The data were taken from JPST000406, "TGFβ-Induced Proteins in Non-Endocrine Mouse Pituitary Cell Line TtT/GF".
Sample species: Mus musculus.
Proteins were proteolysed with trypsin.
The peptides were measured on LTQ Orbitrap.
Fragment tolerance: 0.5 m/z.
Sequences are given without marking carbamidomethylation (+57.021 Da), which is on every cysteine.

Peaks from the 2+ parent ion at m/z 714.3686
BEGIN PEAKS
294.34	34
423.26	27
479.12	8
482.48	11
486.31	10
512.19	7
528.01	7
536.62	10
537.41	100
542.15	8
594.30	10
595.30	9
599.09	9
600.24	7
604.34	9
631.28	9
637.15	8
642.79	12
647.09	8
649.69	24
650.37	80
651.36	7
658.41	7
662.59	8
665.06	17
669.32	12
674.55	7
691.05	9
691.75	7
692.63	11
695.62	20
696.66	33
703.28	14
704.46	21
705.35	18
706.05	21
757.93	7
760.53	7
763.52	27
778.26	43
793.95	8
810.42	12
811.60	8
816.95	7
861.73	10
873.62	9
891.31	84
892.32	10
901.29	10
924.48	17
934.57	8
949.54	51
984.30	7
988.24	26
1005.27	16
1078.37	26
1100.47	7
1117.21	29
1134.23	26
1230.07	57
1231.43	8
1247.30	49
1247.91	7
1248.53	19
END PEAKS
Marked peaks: 294.34 [y2], 423.26 [y3], 537.41 [y4], 650.37 [y5], 763.52 [y6], 949.54 [y7], 1078.37 [y8], 604.34 [y9++], 479.12 [b4], 665.06 [b5], 778.26 [b6], 891.31 [b7], 1005.27 [b8], 1247.30 [b10], 647.09 [b5-H2O], 988.24 [b8-NH3], 651.36 [y5 isotope], 892.32 [b7 isotope]
Sequences that fit:
1. GYEEWLLNEIR[Label:13C(6)]: 99%
PTMs: a heavy SILAC label on R11
Elemental formula: C59[13C]6H96N16O20
Mass error: +2.7 ppm
Explained intensity: 51%
Precursor neutral mass: 1426.723 Da
Order not fixed by the main ion series: G1-Y2